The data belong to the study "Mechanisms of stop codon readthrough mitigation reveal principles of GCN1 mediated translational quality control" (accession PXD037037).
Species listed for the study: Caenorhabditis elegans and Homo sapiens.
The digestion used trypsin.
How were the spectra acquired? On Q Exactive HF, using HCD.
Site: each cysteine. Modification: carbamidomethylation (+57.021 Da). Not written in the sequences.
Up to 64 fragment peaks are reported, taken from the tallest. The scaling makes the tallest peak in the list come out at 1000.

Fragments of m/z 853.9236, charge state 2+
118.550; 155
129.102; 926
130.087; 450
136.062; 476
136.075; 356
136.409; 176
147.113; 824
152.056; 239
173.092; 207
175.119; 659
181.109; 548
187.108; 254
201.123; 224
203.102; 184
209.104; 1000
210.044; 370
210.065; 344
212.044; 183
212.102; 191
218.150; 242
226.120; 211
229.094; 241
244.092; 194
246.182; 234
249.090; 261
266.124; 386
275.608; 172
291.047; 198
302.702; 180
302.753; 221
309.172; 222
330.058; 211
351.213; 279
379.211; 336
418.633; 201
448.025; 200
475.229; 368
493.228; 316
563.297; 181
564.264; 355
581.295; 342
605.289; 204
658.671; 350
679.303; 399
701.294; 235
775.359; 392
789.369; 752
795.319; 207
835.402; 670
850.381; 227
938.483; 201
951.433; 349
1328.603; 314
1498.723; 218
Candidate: HAGLYTLTATNASGSDK
Posterior probability: 0.99
Modified residues: none
Molecular formula: C72H115N21O27
Theoretical neutral mass: 1705.8271 Da
Precursor mass error: +3.2 ppm
Intensity explained: 38%
Backbone bonds with an ion: 8 of 16
Protein match: Twitchin (unc-22, Q23551)
Location: 2453-2469
Species: Caenorhabditis elegans
Neutral mass: 1705.833 Da
Stretches of unproven order: H1-A2, Y5-L7, A9-N11, S13-D16
Annotation: 129.10 y(1)-H2O | 130.09 y(1)-NH3 | 136.08 imm(Y) | 147.11 y(1) | 181.11 a(2) | 209.10 b(2) | 266.12 b(3) | 351.21 a(4) | 379.21 b(4) | 493.23 y(5) | 563.30 b(11)-H2O(2+) | 564.26 y(6) | 850.38 y(9) | 951.43 y(10) | 1498.72 y(15)